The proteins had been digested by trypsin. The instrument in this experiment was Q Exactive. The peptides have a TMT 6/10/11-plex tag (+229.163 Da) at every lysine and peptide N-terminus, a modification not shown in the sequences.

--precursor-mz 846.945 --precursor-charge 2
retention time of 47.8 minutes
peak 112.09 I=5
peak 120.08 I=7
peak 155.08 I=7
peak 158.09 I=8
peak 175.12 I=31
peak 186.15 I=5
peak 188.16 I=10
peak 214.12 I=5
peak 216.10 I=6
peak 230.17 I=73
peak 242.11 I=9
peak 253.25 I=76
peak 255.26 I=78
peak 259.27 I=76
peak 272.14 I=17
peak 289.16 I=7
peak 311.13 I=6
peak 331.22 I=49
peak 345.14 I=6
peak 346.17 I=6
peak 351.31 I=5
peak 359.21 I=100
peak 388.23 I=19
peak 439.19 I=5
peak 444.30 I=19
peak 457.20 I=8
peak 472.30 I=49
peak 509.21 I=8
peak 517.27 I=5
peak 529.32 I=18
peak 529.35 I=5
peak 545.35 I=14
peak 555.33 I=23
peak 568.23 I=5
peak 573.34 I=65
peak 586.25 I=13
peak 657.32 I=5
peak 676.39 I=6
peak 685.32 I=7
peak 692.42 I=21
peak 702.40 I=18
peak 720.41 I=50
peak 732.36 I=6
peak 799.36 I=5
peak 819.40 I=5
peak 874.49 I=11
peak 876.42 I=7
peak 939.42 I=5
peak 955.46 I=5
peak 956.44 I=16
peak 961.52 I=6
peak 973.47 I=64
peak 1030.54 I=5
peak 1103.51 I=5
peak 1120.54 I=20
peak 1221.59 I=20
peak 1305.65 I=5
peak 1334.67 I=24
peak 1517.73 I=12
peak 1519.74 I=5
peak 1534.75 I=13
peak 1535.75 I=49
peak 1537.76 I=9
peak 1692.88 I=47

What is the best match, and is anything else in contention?
ELTFPGSSQEVNR
Chance of being right: 99%
Other contenders: -

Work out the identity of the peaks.
112.09 [imm. R-NH3], 120.08 [imm. F], 155.08 [internal PG], 158.09 [y1-NH3], 175.12 [y1], 214.12 [internal VN], 216.10 [internal SQ], 230.17 [intact tag], 242.11 [internal PGS], 272.14 [y2-NH3], 289.16 [y2], 331.22 [a1], 345.14 [internal SQE], 359.21 [b1], 388.23 [y3], 444.30 [a2], 457.20 [internal PGSSQ], 472.30 [b2], 517.27 [y4], 545.35 [a3], 555.33 [b3-H2O], 573.34 [b3], 586.25 [internal PGSSQE], 692.42 [a4], 702.40 [b4-H2O], 720.41 [b4], 732.36 [y6], 819.40 [y7], 874.49 [b6], 876.42 [y8], 955.46 [y9-H2O], 956.44 [y9-NH3], 961.52 [b7], 973.47 [y9], 1030.54 [b8-H2O], 1103.51 [y10-NH3], 1120.54 [y10], 1221.59 [y11], 1305.65 [b10], 1334.67 [y12], 1692.88 [precursor]